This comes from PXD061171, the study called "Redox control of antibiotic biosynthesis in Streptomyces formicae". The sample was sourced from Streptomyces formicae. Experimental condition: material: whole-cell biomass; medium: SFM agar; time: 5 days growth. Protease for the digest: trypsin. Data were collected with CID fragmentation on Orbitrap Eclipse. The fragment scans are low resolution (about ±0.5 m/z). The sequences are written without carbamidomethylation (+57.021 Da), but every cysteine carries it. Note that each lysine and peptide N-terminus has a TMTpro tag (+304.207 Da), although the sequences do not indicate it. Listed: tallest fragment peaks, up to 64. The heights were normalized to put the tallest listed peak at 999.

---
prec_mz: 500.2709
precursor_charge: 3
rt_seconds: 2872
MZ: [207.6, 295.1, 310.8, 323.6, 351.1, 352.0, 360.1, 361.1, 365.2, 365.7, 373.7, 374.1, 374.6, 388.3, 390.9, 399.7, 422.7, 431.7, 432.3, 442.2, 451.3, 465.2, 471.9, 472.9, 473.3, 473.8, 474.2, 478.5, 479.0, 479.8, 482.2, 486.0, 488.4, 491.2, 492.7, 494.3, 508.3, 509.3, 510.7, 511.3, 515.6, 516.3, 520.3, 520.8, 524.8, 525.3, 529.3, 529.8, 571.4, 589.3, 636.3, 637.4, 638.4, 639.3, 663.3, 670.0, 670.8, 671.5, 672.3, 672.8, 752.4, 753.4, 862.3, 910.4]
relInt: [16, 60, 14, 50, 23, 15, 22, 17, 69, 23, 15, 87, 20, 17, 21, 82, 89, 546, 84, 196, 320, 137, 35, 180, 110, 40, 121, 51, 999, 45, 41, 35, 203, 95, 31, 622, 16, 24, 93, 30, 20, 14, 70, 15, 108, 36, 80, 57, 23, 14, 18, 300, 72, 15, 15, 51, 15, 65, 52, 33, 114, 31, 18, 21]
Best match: HM(ox)GTDWK - almost certain, 99%
Modified residues: oxidation on M2 | Chemical formula: C54[13C]14H105N13[15N]4O18S | Error: +0.9 ppm | Bonds covered: 6 of 6 | Observed mass: 1497.791 Da | Residues whose order the peaks leave open: none
Assignments:
y1 +K	451.3
y2 +W	637.4
y3 +D	752.4
y5 +GT	910.4
y6^2 +M(ox)	529.3
b1 +H	442.2
b2^2 +M(ox)	295.1
b3^2 +G	323.6
b4^2 +T	374.1
b5^2 +D	431.7
b6^2 +W	524.8
b5-H2O^2	422.7
prec-H2O^3	494.3
y2+i	638.4
y3+i	753.4